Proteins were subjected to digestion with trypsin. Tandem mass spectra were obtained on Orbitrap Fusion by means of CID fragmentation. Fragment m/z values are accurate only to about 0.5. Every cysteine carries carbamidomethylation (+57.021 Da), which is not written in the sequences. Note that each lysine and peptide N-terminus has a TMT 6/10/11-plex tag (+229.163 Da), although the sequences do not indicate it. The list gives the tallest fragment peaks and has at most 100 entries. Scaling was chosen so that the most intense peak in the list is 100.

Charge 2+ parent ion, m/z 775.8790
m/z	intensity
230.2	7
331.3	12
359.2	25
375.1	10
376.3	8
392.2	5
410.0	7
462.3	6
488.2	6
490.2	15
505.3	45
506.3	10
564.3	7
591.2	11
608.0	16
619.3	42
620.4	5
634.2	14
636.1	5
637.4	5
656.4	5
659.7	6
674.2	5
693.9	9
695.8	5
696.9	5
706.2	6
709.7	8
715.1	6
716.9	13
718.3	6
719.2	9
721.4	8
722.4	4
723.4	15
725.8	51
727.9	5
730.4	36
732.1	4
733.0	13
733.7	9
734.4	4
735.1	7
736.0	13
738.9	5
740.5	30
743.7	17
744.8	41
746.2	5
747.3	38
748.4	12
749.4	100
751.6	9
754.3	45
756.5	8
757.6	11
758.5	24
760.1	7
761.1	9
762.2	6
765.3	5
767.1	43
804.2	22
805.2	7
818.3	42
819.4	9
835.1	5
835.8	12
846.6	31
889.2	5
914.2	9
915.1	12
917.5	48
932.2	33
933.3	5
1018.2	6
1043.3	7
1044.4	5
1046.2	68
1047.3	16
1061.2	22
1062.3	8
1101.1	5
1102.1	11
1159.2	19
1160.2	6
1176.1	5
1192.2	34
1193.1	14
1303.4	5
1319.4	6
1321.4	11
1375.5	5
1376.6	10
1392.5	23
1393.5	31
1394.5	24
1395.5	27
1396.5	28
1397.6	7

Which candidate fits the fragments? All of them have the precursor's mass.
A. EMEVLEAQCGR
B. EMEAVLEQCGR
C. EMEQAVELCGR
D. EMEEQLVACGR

C - EMEQAVELCGR. b and y ions that find a matching peak: 12 for A, 11 for B, 18 for C and 11 for D.

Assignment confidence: very strong, 99%
Fragment assignments: 331.3 a1, 359.2 b1, 462.3 a2, 488.2 y4-NH3, 490.2 b2, 505.3 y4, 506.3 y4 13C, 591.2 a3, 619.3 b3, 620.4 b3 13C, 634.2 y5, 719.2 a4, 733.0 y6, 747.3 b4, 748.4 b4 13C, 767.1 prec-H2O++, 804.2 y7, 805.2 y7 13C, 818.3 b5, 819.4 b5 13C, 917.5 b6, 932.2 y8, 933.3 y8 13C, 1043.3 y9-H2O, 1046.2 b7, 1047.3 b7 13C, 1061.2 y9, 1062.3 y9 13C, 1192.2 y10, 1193.1 y10 13C, 1319.4 b9, 1376.6 b10